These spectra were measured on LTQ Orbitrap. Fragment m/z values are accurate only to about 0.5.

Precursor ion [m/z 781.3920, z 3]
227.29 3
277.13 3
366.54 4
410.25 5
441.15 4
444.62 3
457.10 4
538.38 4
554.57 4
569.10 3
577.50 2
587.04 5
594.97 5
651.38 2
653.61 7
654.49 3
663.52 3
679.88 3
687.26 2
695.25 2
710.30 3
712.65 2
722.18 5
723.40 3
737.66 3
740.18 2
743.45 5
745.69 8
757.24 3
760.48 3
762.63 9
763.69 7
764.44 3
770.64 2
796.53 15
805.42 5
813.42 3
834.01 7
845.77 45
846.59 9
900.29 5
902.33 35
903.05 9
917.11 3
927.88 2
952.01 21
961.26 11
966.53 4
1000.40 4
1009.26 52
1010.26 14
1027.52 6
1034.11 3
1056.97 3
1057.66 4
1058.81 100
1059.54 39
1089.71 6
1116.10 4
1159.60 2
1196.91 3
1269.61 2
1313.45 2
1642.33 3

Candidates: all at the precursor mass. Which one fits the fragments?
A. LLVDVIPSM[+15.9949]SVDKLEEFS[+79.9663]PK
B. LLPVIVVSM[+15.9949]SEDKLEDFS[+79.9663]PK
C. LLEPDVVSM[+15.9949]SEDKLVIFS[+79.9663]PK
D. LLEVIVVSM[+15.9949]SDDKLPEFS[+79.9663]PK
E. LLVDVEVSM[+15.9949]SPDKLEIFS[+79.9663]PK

A: LLVDVIPSM[+15.9949]SVDKLEEFS[+79.9663]PK.

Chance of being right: 0.95
Fragment ions: b2 at 227.29; b4 at 441.15; b6 at 653.61; b6 M+1 at 654.49; y11^2 at 679.88; y5 at 687.26; y14-H3PO4^2 at 796.53; y14^2 at 845.77; y15^2 at 902.33; y17^2 at 1009.26; y8 at 1057.66; y18^2 at 1058.81